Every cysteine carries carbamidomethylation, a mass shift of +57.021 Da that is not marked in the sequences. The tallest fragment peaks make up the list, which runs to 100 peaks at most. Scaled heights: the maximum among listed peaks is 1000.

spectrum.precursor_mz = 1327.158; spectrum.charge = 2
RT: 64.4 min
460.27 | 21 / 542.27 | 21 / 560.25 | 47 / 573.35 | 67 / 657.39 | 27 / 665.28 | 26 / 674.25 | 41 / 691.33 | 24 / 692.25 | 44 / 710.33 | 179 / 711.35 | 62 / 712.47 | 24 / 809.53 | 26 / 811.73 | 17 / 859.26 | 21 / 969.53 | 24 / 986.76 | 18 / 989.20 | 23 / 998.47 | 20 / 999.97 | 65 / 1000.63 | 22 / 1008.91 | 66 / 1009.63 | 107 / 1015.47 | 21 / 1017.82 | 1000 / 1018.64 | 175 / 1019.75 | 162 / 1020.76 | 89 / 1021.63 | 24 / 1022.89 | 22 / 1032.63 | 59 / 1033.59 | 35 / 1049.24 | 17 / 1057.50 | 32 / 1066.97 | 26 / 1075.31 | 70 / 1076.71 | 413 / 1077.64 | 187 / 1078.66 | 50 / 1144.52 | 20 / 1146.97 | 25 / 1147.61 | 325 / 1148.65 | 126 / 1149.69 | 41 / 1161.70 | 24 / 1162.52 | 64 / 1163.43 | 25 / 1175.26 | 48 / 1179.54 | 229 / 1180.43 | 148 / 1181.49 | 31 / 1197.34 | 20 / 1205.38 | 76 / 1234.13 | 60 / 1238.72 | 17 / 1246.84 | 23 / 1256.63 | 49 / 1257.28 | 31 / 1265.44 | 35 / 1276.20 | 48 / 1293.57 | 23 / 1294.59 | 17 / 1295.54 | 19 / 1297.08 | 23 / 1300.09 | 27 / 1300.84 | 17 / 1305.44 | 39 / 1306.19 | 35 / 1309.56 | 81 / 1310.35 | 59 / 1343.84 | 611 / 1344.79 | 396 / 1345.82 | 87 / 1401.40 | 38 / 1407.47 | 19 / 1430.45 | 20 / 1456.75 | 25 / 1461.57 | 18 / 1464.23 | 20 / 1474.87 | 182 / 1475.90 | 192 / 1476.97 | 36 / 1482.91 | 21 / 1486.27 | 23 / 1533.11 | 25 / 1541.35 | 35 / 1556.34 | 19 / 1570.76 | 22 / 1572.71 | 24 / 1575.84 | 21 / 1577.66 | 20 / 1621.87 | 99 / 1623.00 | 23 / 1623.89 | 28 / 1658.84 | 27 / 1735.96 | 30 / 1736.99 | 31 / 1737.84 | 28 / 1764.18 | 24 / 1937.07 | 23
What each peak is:
mz,ion
460.27,y(4)
573.35,y(5)
710.33,y(6)
809.53,y(7)
1076.71,y(10)
1147.61,y(11)
1246.84,y(12)
1343.84,y(13)
1474.87,y(14)
1621.87,y(15)
1735.96,y(16)
1937.07,y(18)
1017.82,y(19)^2
1175.26,y(22)^2
1256.63,y(23)^2
1179.54,b(10)
1577.66,b(14)
1456.75,y(14)-18
1015.47,b(9)-17
1162.52,b(10)-17
1293.57,b(11)-17
711.35,y(6)+i
1077.64,y(10)+i
1148.65,y(11)+i
1163.43,b(10)-17+i
1180.43,b(10)+i
1294.59,b(11)-17+i
1344.79,y(13)+i
1475.90,y(14)+i
1623.00,y(15)+i
1736.99,y(16)+i
Ranking:
1. (+27.99)-IYAEDPSNNFMPVAGPLVHLSTPR 85%
2. something else 15%
Mods: formylation on the N-terminus
Calculated monoisotopic mass: 2652.3006 Da
Explained intensity: 64%
Source protein: Methylcrotonoyl-CoA carboxylase subunit alpha, mitochondrial (MCCC1, Q96RQ3)
Protein's organism: Homo sapiens
Residues whose order the peaks leave open: A3-D5, S7-N8, G15-L17, S21-R24

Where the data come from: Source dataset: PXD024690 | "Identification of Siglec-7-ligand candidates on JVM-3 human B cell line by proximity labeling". Material from Homo sapiens was analysed. Siglec-7-Fc/anti-FLAG-HRP proximity biotin-tyramide labeling of JVM-3 cells; streptavidin pull-down, short SDS-PAGE, in-gel trypsin digestion; LC-MS/MS on Orbitrap Elite. The sample: strain: JVM-3; material: cells; treatment: Siglec-7(R124A)-Fc binding-deficient control bait; extract: streptavidin pull-down of proximity-biotinylated proteins. The digesting enzyme was trypsin. MS/MS on LTQ Orbitrap Elite, fragmentation by CID. Fragments were measured at unit resolution, so match them within 0.5 m/z.